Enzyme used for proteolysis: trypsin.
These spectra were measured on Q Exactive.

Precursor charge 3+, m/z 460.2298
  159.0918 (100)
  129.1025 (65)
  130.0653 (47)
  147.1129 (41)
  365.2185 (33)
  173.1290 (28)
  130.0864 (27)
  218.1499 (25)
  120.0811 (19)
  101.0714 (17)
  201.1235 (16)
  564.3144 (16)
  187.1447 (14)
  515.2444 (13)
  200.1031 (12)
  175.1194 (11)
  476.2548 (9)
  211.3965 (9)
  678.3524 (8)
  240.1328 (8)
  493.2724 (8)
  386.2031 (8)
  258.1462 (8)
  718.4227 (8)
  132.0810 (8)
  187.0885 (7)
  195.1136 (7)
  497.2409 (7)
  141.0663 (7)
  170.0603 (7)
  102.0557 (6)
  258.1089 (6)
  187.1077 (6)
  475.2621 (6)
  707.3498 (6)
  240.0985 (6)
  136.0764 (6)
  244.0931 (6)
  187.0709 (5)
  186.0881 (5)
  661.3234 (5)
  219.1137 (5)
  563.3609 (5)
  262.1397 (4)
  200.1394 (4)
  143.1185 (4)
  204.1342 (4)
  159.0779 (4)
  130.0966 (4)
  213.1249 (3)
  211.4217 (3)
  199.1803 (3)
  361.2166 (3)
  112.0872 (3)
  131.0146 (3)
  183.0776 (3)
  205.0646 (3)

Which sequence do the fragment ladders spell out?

A neutral mass of 1377.668 Da follows from the precursor at m/z 460.2298 with charge 3+.

Starting from water plus a proton (19.018), the y series reads from the C-terminus:
y1 147.1129: +128.0951 = K
y2 218.1499: +71.0370 = A
y3 365.2185: +147.0686 = F
y4 493.2724: +128.0539 = Q
y5 564.3144: +71.0420 = A
y6 678.3524: +114.0380 = N
From the last y ion to the whole peptide (MH+): 700.32 = a gap of unknown composition

With a proton (1.007) as the starting point, the b ladder from the N-terminus reads:
b2 258.1462: +257.1389 = tentatively E + K, or R + T, order unknown
b3 386.2031: +128.0569 = Q
b4 515.2444: +129.0413 = E

Given the precursor mass, the b ion at 515.2444 and the y ion at 678.3524 break bonds that are 186.09 apart: W

Combined: {257.1389}QEWNAQFAK. These steps give only the mass of each gap.

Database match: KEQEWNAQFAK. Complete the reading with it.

KE weighs 257.138, for the gap of 257.1389.
Its calculated mass is 1377.668 Da, and the precursor gives 1377.668.

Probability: 99%
Labelled peaks: 147.1129 is y1 +K, 218.1499 is y2 +A, 365.2185 is y3 +F, 493.2724 is y4 +Q, 564.3144 is y5 +A, 678.3524 is y6 +N, 497.2409 is y8^2+ +EW, 258.1462 is b2 +KE, 386.2031 is b3 +Q, 515.2444 is b4 +E, 129.1025 is y1-H2O, 130.0864 is y1-NH3, 200.1394 is y2-H2O, 201.1235 is y2-NH3, 476.2548 is y4-NH3, 661.3234 is y6-NH3, 240.1328 is b2-H2O, 186.0881 is NA internal, 200.1031 is AQ internal, 219.1137 is FA internal, 240.0985 is EQ-H2O internal, 258.1089 is EQ internal, 101.0714 is Q immonium, 102.0557 is E immonium, 120.0811 is F immonium, 159.0918 is W immonium